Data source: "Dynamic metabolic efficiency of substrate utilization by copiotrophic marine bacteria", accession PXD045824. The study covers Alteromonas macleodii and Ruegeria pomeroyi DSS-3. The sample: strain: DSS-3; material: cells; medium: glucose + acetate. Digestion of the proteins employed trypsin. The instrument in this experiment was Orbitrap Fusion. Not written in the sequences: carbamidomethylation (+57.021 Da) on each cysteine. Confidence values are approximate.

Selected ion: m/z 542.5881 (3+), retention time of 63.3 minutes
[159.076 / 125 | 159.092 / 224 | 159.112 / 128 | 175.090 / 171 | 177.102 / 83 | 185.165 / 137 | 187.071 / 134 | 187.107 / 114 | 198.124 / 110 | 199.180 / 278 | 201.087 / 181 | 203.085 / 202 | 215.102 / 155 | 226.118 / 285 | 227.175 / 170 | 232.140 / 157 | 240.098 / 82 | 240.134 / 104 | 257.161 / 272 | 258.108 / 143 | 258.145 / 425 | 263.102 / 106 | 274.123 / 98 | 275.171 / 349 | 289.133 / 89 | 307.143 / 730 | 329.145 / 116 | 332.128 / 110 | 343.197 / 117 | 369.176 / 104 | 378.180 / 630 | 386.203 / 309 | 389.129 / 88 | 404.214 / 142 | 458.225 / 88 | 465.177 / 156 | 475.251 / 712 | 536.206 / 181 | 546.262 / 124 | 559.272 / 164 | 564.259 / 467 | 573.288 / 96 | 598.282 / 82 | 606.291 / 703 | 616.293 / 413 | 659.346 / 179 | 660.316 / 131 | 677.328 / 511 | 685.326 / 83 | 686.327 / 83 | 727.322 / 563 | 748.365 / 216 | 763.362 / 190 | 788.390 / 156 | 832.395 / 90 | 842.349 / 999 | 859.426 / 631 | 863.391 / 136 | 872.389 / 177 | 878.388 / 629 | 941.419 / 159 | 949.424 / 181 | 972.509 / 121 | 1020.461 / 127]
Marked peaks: y2 +QK = 275.171, y3 +E = 404.214, y4 +A = 475.251, y5 +M = 606.291, y6 +A = 677.328, y7 +A = 748.365, y8 +D = 863.391, b3 +KVD = 343.197, b5 +TD = 559.272, b6 +G = 616.293, b7 +F = 763.362, b8 +D = 878.388, b9 +A = 949.424, b10 +A = 1020.461, y2-18 = 257.161, y2-17 = 258.145, y3-18 = 386.203, y4-17 = 458.225, b6-18 = 598.282, DAA internal = 258.108, AAM internal = 274.123, AEQ internal = 329.145, MAE internal = 332.128, DTDG internal = 389.129
Peptide call: KVDTDGFDAAMAEQK
Confidence in the match: firm
Elemental formula: C68H108N18O26S; Calculated mass: 1624.7403 Da; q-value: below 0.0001; Taxon: Ruegeria pomeroyi; Order taken from the database: K1-D3, T4-D5, Q14-K15
Likely interfering peptide: GSVDYWACK/2 at m/z 543.24, with y2 = 307.143, y3 = 378.180, y4 = 564.259, y5 = 727.322, y6 = 842.349, y7 = 941.419